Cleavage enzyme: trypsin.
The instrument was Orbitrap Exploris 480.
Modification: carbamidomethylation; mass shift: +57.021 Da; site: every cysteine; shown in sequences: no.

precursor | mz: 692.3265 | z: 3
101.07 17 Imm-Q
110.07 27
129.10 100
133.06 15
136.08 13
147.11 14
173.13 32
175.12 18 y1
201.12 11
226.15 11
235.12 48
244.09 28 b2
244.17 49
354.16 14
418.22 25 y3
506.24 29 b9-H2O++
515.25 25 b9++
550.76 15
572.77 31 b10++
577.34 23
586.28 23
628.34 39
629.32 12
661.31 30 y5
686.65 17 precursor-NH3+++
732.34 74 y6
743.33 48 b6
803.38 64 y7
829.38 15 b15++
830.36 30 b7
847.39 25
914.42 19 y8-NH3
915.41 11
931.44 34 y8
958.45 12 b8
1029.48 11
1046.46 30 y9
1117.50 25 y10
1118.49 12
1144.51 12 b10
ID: DQVREDSKADQAANEWGR
Assignment confidence: 90%
Mods: none | Chemical formula: C84H131N29O33 | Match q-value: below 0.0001 | Measured neutral mass: 2073.958 Da | Residues whose order the peaks leave open: D1-Q2, V3-D6, N14-E15, W16-G17